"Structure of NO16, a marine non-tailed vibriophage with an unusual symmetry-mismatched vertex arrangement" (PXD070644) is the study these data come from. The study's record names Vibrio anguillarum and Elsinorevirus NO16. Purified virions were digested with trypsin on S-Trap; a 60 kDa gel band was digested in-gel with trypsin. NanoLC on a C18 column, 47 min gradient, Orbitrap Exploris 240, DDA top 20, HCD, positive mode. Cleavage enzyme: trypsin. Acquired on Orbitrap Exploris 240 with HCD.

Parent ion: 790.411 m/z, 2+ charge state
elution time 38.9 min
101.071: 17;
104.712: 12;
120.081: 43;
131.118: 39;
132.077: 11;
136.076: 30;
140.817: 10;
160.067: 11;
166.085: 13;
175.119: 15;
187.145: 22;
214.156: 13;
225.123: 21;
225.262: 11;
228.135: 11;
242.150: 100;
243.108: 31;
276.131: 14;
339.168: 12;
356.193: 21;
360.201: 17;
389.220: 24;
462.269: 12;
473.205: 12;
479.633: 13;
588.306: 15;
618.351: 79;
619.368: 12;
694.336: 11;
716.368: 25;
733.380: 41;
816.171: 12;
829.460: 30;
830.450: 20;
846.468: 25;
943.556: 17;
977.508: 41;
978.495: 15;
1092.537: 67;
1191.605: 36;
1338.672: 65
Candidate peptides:
1) IQFVDMIDGVTVSR - secure, 99%
Chemical formula: C69H114N18O22S
Theoretical neutral mass: 1578.8076 Da
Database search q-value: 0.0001
Precursor neutral mass: 1578.807 Da
Labelled peaks: 242.150 = b2; 618.351 = y6; 1092.537 = y10; 1338.672 = y12; 120.081 = immonium F; 733.380 = y7; 977.508 = y9; 1191.605 = y11; 846.468 = y8; 389.220 = b3; 225.123 = b2-NH3; 101.071 = immonium Q; 175.119 = y1; 214.156 = a2; 462.269 = y4
Probably co-isolated: NQILNLTTDNANILLQIDNAR, charge 3, m/z 789.76; its peaks: 243.108 = b2; 356.193 = b3; 360.201 = y3; 588.306 = y5; 716.368 = y6